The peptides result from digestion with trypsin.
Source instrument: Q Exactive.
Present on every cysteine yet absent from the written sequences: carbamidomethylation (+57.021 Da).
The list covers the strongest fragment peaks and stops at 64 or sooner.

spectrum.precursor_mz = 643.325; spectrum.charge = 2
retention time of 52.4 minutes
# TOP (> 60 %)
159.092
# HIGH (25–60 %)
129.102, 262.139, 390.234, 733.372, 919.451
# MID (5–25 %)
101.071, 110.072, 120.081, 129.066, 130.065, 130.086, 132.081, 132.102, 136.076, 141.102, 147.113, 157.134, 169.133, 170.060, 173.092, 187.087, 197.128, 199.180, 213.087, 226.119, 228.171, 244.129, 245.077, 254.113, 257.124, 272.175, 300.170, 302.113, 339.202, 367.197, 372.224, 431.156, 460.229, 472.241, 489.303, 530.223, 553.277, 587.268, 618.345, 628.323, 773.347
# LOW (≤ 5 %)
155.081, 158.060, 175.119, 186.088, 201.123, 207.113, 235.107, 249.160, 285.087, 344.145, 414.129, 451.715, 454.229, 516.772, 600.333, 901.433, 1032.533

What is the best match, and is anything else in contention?
  (pyro)-QAALWDEVKDK: 99%

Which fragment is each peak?
101.071 [Imm-Q]; 129.102 [y1-H2O]; 130.086 [y1-NH3]; 147.113 [y1]; 155.081 [a2]; 159.092 [Imm-W]; 226.119 [a3]; 228.171 [internal VK]; 244.129 [y2-H2O]; 245.077 [internal DE]; 254.113 [b3]; 262.139 [y2]; 272.175 [internal LW-CO]; 300.170 [internal LW]; 302.113 [internal WD]; 339.202 [a4]; 344.145 [internal DEV]; 367.197 [b4]; 372.224 [y3-H2O]; 390.234 [y3]; 431.156 [internal WDE]; 451.715 [y7-NH3++]; 460.229 [y7++]; 472.241 [internal DEVK]; 489.303 [y4]; 516.772 [y8++]; 530.223 [internal WDEV]; 553.277 [b5]; 600.333 [y5-H2O]; 618.345 [y5]; 733.372 [y6]; 901.433 [y7-H2O]; 919.451 [y7]; 1032.533 [y8]

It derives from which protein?
Phosphate import ATP-binding protein PstB (pstB, Q31KE8), residues 134 to 144 (not unique: other genes encoding it, 1).

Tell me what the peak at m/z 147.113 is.
The signal at m/z 147.113 corresponds to y1, namely the last residue (K), charge 1+.

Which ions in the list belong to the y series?
y1, y2, y3, y4, y5, y6, y7 and y8.